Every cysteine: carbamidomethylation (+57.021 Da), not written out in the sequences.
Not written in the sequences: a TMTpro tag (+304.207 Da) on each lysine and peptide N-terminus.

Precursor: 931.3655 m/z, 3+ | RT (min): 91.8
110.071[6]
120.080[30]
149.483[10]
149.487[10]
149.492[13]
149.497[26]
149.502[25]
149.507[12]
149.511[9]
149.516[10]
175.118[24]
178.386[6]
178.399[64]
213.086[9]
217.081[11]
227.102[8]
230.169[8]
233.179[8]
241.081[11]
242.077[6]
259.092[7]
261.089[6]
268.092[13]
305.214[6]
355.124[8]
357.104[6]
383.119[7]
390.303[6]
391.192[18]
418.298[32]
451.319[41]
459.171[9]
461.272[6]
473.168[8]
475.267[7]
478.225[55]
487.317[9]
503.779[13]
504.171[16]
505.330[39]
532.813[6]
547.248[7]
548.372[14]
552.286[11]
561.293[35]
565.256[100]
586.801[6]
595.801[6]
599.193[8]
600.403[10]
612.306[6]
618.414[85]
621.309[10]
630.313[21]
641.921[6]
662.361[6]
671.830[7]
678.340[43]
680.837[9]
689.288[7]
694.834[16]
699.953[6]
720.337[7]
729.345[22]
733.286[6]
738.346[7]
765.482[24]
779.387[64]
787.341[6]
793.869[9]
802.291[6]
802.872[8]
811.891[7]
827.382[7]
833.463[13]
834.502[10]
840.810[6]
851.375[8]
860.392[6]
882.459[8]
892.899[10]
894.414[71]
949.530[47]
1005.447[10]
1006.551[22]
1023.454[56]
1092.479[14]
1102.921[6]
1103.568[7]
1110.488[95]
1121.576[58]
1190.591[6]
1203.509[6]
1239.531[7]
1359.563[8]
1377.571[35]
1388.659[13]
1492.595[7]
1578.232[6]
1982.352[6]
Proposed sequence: LSLFS(+79.97)DGDS(+79.97)S(+79.97)ESEDTLSSSER
Match probability: 95%
Modified residues: phosphorylation on S5, phosphorylation on S9 and phosphorylation on S10; Elemental formula: C98[13C]7H170N25[15N]2O55P3; Mass error: +0.8 ppm; Intensity explained: 54%; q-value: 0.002; Species: Homo sapiens; Precursor neutral mass: 2791.075 Da
Peak annotations: 565.256 is y5 | 1110.488 is y10 | 618.414 is b3 | 894.414 is y8 | 779.387 is y7 | 1121.576 is b8-H3PO4 | 1023.454 is y9 | 478.225 is y4 | 949.530 is b6-H3PO4 | 678.340 is y6 | 505.330 is b2 | 418.298 is b1 | 120.080 is F immonium | 765.482 is b4 | 175.118 is y1 | 1006.551 is b7-H3PO4 | 391.192 is y3 | 1092.479 is y10-H2O | 217.081 is ES internal | 834.502 is b5-H3PO4 | 1005.447 is y9-H2O | 600.403 is b3-H2O | 487.317 is b2-H2O | 1239.531 is y11 | 547.248 is y5-H2O | 305.214 is whole tag | 390.303 is a1

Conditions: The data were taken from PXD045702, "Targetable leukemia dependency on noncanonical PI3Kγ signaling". In terms of species, the sample is from Homo sapiens. Experimental condition: extract: phosphopeptide enrichment (Fe-NTA). Digested with trypsin. Instrument: Orbitrap Fusion Lumos (fragmentation by HCD).